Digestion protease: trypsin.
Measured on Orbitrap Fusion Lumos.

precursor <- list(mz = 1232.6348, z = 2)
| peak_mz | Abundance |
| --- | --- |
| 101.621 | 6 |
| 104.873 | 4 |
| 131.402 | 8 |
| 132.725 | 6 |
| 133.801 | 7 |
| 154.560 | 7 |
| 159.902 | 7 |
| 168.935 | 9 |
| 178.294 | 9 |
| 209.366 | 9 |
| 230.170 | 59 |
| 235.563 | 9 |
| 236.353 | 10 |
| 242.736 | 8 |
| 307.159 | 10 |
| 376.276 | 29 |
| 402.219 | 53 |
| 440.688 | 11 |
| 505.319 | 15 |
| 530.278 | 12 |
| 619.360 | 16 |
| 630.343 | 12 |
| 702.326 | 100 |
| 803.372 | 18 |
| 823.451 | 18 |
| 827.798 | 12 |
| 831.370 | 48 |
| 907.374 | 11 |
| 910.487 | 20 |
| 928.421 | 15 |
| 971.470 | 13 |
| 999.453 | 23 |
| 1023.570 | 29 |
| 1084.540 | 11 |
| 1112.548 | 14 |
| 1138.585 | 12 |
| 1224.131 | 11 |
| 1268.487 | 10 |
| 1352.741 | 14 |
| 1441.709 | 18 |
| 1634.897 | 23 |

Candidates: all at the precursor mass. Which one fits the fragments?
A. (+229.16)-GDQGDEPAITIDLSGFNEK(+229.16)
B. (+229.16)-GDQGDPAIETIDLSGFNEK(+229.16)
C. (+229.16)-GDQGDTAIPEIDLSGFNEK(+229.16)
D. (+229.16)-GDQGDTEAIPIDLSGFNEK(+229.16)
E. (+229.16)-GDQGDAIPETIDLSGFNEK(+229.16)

A
How many b and y ions match? 16 for A, 13 for B, 13 for C, 12 for D and 13 for E.

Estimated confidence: high, 99%
Fragment assignments: 230.170: tag ion | 376.276: y1 | 402.219: b2 | 505.319: y2 | 530.278: b3 | 619.360: y3 | 702.326: b5 | 803.372: a6 | 823.451: y5 | 831.370: b6 | 910.487: y6 | 928.421: b7 | 971.470: a8 | 999.453: b8 | 1023.570: y7 | 1112.548: b9 | 1138.585: y8 | 1224.131: precursor-17(2+) | 1352.741: y10 | 1441.709: b12